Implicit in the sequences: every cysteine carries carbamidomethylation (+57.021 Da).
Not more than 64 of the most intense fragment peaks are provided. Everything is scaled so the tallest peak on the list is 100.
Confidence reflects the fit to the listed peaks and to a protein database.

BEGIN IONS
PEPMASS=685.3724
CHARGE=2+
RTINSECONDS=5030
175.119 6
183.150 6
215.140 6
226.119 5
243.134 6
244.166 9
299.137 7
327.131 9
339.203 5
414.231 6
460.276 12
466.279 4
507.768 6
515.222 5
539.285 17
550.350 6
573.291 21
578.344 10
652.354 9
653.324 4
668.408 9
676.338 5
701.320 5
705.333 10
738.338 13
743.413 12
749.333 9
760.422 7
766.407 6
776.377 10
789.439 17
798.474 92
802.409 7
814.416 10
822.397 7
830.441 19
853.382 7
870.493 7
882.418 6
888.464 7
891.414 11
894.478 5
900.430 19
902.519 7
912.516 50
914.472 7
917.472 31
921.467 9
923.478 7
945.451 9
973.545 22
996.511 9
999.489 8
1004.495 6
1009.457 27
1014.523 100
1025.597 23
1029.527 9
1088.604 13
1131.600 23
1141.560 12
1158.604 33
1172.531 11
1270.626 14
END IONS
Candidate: ELLPSSGIPTEAR (0.99)
Modifications: none
Formula: C59H100N16O21
Theoretical neutral mass: 1368.7249 Da
Bond coverage: 7 of 12
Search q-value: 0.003
Protein match: Uncharacterized protein (BN1205_054670, V4Z7H5)
Order not fixed by the main ion series: E1-L2, G7-I8, P9-A12
Ions assigned: 175.12 y_1; 215.14 a_2; 243.13 b_2; 507.77 y_10++; 539.29 internal PSSGIP; 573.29 y_5; 743.41 y_7; 830.44 y_8; 900.43 y_9-NH3; 917.47 y_9; 996.51 y_10-H2O; 1014.52 y_10
Likely also present: EGSALNPQIAELK, 2+, precursor 685.37. Ions: 460.28 y_4; 798.47 y_7; 912.52 y_8; 1025.60 y_9

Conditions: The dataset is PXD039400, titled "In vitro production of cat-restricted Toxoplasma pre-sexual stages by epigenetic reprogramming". The study's record names Homo sapiens and Toxoplasma gondii RH. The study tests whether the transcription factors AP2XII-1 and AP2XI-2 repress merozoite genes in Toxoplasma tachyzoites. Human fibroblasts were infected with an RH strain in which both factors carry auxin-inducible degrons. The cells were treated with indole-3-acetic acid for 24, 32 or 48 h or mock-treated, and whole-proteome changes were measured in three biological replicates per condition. Cleavage enzyme: trypsin. The instrument used was Q Exactive HF.